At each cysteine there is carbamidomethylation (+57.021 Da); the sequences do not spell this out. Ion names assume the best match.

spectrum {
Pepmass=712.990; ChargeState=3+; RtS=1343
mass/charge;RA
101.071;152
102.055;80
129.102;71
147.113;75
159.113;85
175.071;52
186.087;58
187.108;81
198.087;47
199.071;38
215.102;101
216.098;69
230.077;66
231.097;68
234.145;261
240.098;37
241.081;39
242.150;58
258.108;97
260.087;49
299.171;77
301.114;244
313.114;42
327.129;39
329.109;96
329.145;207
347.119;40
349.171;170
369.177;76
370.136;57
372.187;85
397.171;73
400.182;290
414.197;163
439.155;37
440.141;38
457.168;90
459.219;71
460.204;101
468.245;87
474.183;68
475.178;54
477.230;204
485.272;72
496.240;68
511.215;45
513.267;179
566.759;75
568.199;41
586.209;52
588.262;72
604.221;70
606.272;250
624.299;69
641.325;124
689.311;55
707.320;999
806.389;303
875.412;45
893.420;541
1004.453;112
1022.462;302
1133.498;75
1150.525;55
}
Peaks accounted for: y1 = 147.113, y2 = 234.145, y3 = 349.171, y4 = 477.230, y5 = 606.272, y6 = 707.320, y7 = 806.389, y8 = 893.420, y9 = 1022.462, y10 = 1150.525, b2 = 215.102, b3 = 329.145, b4 = 400.182, b5 = 513.267, b6 = 641.325, y1-H2O = 129.102, y4-H2O = 459.219, y4-NH3 = 460.204, y5-H2O = 588.262, y6-H2O = 689.311, y8-H2O = 875.412, y9-H2O = 1004.453, y10-NH3 = 1133.498, y10-H2O^2 = 566.759, b5-NH3 = 496.240, b6-NH3 = 624.299, a2 = 187.108, a4 = 372.187, a5 = 485.272, internal-NA = 186.087, internal-QS-H2O = 198.087, internal-QS = 216.098, internal-DN = 230.077, internal-TE = 231.097, internal-QE-H2O = 240.098, internal-LQ = 242.150, internal-QE = 258.108, internal-SGN[+0.9840] = 260.087, internal-NAL = 299.171, internal-DNA = 301.114, internal-SGN[+0.9840]S = 347.119, internal-DNAL = 414.197, internal-TEQD = 474.183, imm(Q) = 101.071, imm(E) = 102.055
Call: VDNALQSGN[+0.9840]SQESVTEQDSK - high
PTMs: deamidation on N9; Calculated mass: 2135.9455 Da; Backbone bonds with an ion: 15 of 19; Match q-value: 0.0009

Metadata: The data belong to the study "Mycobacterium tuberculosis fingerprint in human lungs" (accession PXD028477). The study's record names Homo sapiens and Mycobacterium tuberculosis H37Rv. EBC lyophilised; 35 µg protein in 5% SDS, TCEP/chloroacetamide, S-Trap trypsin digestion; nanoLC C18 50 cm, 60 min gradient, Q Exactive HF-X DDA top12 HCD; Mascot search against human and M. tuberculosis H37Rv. Experimental condition: material: exhaled breath condensate; extract: total protein, trypsin digest. The digestion used trypsin. The spectra were recorded on Q Exactive HF-X.